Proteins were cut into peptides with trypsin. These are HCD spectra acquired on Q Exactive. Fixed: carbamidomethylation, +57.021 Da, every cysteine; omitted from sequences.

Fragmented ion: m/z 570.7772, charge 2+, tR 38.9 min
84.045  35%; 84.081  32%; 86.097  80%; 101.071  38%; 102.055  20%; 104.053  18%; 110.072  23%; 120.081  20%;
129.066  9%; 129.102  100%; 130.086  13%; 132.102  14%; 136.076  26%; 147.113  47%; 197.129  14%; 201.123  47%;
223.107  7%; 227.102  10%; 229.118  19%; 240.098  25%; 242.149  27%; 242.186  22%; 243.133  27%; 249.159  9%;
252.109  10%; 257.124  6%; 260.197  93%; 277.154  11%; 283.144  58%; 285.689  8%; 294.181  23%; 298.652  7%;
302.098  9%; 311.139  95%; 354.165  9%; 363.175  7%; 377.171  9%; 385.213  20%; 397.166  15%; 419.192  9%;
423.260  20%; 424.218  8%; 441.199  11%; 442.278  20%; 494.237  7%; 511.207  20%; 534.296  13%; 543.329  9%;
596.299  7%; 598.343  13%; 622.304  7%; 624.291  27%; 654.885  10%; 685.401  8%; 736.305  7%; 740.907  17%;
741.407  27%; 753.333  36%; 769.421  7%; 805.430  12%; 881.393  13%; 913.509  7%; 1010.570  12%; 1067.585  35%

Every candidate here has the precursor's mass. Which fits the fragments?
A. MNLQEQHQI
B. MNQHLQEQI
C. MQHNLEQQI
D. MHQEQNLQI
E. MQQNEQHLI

Candidate C, MQHNLEQQI.

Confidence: confident
Assigned peaks: 84.05 -> imm E-18, 86.10 -> imm L/I, 101.07 -> imm Q, 102.06 -> imm E, 104.05 -> imm M, 110.07 -> imm H, 132.10 -> y1, 242.15 -> y2-18, 243.13 -> y2-17, 377.17 -> b6^2, 397.17 -> b3, 441.20 -> b7^2, 494.24 -> int HNLE, 511.21 -> b4, 596.30 -> a5, 624.29 -> b5, 736.31 -> b6-17, 753.33 -> b6, 881.39 -> b7